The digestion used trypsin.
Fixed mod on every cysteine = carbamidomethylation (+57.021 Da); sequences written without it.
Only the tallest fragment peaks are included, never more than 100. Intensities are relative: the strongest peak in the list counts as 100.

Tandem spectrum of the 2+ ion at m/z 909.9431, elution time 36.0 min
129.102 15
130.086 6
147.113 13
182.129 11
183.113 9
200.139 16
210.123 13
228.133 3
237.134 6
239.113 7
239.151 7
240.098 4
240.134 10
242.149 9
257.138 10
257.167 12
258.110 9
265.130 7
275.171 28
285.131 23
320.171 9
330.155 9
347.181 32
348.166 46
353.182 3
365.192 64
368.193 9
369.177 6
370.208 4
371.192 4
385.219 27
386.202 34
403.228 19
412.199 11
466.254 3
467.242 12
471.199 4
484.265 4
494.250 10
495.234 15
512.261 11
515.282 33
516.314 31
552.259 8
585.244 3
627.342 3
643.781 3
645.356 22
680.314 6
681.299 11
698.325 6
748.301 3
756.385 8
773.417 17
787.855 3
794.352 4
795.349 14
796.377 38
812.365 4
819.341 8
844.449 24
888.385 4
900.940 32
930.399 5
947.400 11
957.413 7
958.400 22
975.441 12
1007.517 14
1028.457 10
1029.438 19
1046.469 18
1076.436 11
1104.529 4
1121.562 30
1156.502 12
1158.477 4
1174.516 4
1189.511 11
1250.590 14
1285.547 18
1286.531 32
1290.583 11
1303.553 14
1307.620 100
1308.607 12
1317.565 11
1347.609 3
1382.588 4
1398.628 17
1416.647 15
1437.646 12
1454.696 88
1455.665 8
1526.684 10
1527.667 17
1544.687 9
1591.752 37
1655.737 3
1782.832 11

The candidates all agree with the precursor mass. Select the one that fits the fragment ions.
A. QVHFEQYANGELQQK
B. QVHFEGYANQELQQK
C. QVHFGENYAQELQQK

C, i.e. QVHFGENYAQELQQK. How many b and y ions does each candidate match? 16 for A, 20 for B and 25 for C.

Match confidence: 99%
Annotated peaks: 1307.620 [y11], 1454.696 [y12], 365.192 [b3], 348.166 [b3-NH3], 796.377 [y13²⁺], 1591.752 [y13], 386.202 [y3-NH3], 347.181 [b3-H2O], 1286.531 [b11-NH3], 900.940 [precursor-H2O²⁺], 516.314 [y4], 1121.562 [y9], 275.171 [y2], 385.219 [y3-H2O], 844.449 [y7], 645.356 [y5], 958.400 [b8-NH3], 1029.438 [b9-NH3], 403.228 [y3], 1285.547 [b11-H2O], 1046.469 [b9], 1398.628 [b12-H2O], 1527.667 [b13-NH3], 773.417 [y6], 200.139 [a2], 1416.647 [b12], 129.102 [y1-H2O], 495.234 [b4-NH3], 1007.517 [y8], 795.349 [b7-NH3], 1250.590 [y10], 1303.553 [b11], 210.123 [b2-H2O], 147.113 [y1], 975.441 [b8], 1156.502 [b10-H2O], 1437.646 [y12-NH3], 1290.583 [y11-NH3], 512.261 [b4], 681.299 [b6-NH3], 1028.457 [b9-H2O], 1526.684 [b13-H2O], 494.250 [b4-H2O], 1544.687 [b13], 258.110 [QE internal], 242.149 [LQ internal], 756.385 [y6-NH3], 552.259 [b5-NH3], 957.413 [b8-H2O], 237.134 [VH internal], 130.086 [y1-NH3], 680.314 [b6-H2O], 698.325 [b6], 471.199 [HFGE internal], 370.208 [LQQ internal], 1174.516 [b10], 240.098 [QE-H2O internal], 371.192 [QEL internal], 484.265 [a4], 1104.529 [y9-NH3], 794.352 [b7-H2O], 812.365 [b7], 787.855 [y13-NH3²⁺], 353.182 [QEL-H2O internal], 1655.737 [b14-NH3], 643.781 [b11-NH3²⁺], 627.342 [y5-H2O], 228.133 [b2]